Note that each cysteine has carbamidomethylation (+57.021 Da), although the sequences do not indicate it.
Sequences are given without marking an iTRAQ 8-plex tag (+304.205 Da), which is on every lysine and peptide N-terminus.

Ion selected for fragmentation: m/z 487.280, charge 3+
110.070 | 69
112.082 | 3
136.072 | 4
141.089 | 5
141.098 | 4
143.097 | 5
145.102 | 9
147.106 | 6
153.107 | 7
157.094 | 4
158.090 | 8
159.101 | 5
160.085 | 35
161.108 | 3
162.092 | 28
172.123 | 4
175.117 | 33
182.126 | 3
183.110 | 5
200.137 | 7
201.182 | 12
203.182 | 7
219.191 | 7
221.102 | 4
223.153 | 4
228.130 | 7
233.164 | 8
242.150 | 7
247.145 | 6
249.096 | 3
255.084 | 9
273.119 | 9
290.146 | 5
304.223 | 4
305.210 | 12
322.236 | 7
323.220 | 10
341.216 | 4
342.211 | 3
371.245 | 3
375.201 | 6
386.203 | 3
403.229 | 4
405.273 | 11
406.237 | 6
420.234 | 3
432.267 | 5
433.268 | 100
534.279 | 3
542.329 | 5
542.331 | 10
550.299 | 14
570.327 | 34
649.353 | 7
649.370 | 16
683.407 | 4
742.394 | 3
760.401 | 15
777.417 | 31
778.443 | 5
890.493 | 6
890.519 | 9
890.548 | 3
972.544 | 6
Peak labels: b1 (433.268), imm H (110.070), b2 (570.327), y1 (175.117), y6 (777.417), y5 (649.370), y6-NH3 (760.401), y4 (550.299), tag ion (305.210), a1 (405.273), a2 (542.331), y2-NH3 (273.119), y7 (890.519), y1-NH3 (158.090), internal-IQ (242.150), b4(2+) (406.237), internal-VF (247.145), internal-QVF (375.201), y2 (290.146), y3 (403.229), internal-IQV (341.216), b3 (683.407), y3-NH3 (386.203), b3(2+) (342.211)
ID: QHIQVFIDR
Confidence: almost certain
Competing matches: none close
Chemical formula: C59[13C]7H106N19[15N]O17; Monoisotopic mass: 1458.8250 Da; Share of listed intensity explained: 60%; Bonds covered: 8 of 8; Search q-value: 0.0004; Protein: ATP-binding cassette sub-family F member 3 (Abcf3, Q8K268)

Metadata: Sample source (organism): Mus musculus. Conditions of this sample: material: cultured fibroblast cells; time: 24 h treatment; medium: DMEM with 10% fetal bovine serum; mixed in run: normal NIH-3T3 and Ras-transformed NIH-3T3 cells treated with vehicle (DMSO), geldanamycin, PU-H71 or pochoxime A. Proteolytic enzyme: trypsin. The peptides were measured on TripleTOF 5600.